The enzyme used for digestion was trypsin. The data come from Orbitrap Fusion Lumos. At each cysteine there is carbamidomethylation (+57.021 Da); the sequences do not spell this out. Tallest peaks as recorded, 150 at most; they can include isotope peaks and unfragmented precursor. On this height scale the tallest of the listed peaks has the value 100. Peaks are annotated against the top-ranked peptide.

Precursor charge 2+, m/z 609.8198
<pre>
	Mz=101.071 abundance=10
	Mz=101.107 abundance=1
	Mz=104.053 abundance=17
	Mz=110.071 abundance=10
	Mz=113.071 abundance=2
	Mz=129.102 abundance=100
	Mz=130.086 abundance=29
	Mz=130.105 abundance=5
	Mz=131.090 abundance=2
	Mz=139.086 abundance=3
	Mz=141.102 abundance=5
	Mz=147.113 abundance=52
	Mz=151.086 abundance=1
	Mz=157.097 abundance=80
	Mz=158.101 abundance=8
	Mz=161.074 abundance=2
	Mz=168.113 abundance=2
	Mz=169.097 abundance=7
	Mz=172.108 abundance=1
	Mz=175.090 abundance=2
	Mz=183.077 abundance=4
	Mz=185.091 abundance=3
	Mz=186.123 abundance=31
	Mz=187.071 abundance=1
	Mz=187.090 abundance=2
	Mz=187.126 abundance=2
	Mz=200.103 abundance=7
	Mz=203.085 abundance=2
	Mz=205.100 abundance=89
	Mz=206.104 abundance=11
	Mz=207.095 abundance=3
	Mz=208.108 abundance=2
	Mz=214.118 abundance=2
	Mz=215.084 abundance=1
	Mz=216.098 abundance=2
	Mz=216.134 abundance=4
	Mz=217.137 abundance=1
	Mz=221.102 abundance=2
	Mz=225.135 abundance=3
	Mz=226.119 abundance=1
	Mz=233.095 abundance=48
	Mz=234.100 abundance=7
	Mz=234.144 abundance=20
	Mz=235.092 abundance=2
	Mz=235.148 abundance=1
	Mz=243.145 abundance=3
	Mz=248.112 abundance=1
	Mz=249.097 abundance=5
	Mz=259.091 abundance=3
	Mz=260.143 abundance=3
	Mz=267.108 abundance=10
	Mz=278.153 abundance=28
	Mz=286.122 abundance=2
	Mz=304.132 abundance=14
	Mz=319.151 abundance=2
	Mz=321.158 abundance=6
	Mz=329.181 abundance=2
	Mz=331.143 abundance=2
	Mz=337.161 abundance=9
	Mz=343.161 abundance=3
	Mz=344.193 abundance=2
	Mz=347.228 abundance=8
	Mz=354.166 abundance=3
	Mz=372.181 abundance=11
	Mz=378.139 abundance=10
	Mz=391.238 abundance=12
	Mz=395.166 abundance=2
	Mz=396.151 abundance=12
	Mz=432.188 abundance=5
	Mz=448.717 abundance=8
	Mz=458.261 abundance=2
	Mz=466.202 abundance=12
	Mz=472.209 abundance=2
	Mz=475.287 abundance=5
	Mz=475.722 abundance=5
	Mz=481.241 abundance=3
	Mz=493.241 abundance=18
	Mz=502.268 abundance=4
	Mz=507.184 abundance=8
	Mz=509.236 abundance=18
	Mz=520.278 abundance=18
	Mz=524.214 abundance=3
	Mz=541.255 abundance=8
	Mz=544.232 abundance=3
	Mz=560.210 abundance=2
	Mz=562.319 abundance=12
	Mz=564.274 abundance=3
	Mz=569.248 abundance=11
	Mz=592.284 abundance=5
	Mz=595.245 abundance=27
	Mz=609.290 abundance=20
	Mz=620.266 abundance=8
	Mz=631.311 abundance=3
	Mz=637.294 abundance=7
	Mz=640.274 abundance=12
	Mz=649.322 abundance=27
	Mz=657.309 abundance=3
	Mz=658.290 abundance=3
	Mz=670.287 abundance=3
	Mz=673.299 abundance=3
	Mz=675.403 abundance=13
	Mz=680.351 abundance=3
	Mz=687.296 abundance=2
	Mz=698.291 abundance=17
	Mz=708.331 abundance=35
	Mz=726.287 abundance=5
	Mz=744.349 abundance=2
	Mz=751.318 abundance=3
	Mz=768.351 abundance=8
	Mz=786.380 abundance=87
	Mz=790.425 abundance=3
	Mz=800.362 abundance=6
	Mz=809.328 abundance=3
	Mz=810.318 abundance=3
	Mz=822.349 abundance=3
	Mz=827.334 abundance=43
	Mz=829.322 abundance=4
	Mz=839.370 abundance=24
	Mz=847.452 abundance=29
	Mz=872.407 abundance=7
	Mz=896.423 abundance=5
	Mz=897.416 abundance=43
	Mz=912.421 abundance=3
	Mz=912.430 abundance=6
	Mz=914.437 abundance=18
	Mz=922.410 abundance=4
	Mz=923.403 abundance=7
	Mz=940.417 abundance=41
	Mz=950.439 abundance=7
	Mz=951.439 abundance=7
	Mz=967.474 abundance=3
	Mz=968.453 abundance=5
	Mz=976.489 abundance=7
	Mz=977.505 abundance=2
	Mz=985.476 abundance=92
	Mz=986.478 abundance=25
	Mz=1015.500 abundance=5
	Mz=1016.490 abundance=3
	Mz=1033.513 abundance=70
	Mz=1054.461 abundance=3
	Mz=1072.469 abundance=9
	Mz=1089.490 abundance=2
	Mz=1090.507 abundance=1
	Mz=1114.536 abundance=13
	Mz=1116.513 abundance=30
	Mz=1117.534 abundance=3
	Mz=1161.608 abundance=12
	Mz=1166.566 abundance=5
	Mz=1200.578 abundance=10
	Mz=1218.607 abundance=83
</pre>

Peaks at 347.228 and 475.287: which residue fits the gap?
The spacing comes out at 128.059. That corresponds to glutamine (Q), residue mass 128.059.

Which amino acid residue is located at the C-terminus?
Residue: lysine (K).

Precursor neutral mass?
Computed: 1217.625 Da. Method: (m/z − 1.00728) × 2.

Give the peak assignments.
y1 = 147.113 | y2 = 234.144 | y3 = 347.228 | y4 = 475.287 | y5 = 562.319 | y6 = 675.403 | y7 = 790.425 | y8 = 847.452 | y9 = 976.489 | y10 = 1033.513 | y11 = 1161.608 | b2 = 186.123 | b3 = 243.145 | b6 = 544.232 | b8 = 744.349 | b9 = 872.407 | y1-H2O = 129.102 | y1-NH3 = 130.086 | y2-H2O = 216.134 | y4-NH3 = 458.261 | y10-H2O = 1015.500 | y10-NH3 = 1016.490 | b2-H2O = 168.113 | b2-NH3 = 169.097 | b3-H2O = 225.135 | b3-NH3 = 226.119 | b10-H2O = 967.474 | int. LSQ = 329.181 | immonium Q = 101.071 | immonium K = 101.107 | y1-H2O isotope = 130.105 | y1-NH3 isotope = 131.090 | b2 isotope = 187.126 | y2-H2O isotope = 217.137 | y2 isotope = 235.148

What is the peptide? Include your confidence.
- GKGEGDLSQLSK | 99%

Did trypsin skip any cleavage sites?
1 (after K2).